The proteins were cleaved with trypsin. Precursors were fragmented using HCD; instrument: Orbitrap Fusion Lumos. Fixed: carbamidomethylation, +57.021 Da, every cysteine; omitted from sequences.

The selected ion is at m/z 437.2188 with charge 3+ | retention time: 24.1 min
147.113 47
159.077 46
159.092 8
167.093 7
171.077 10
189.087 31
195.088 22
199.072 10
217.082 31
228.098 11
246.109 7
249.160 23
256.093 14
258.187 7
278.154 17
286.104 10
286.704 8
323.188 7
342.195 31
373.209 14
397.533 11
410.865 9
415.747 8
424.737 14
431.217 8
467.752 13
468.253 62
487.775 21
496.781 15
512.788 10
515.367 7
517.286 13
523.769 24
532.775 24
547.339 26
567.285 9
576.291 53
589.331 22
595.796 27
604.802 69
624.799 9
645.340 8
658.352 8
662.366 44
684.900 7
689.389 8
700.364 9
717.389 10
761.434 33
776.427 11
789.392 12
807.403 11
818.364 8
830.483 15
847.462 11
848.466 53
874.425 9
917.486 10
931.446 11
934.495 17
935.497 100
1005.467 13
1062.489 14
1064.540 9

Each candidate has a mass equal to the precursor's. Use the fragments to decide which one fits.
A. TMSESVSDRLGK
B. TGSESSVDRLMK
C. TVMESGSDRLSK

Candidate B, TGSESSVDRLMK.

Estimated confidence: 99%
Fragment ions: 147.11 is y1; 278.15 is y2; 547.34 is y4; 662.37 is y5; 761.43 is y6; 848.47 is y7; 424.74 is y7^2; 935.50 is y8; 468.25 is y8^2; 1064.54 is y9; 532.78 is y9^2; 576.29 is y10^2; 604.80 is y11^2; 159.08 is b2; 246.11 is b3; 645.34 is y5-NH3; 917.49 is y8-H2O; 523.77 is y9-H2O^2; 567.29 is y10-H2O^2; 595.80 is y11-H2O^2; 228.10 is b3-H2O; 431.22 is p-H2O^3; 189.09 is internal-SE-CO; 199.07 is internal-SE-H2O; 217.08 is internal-SE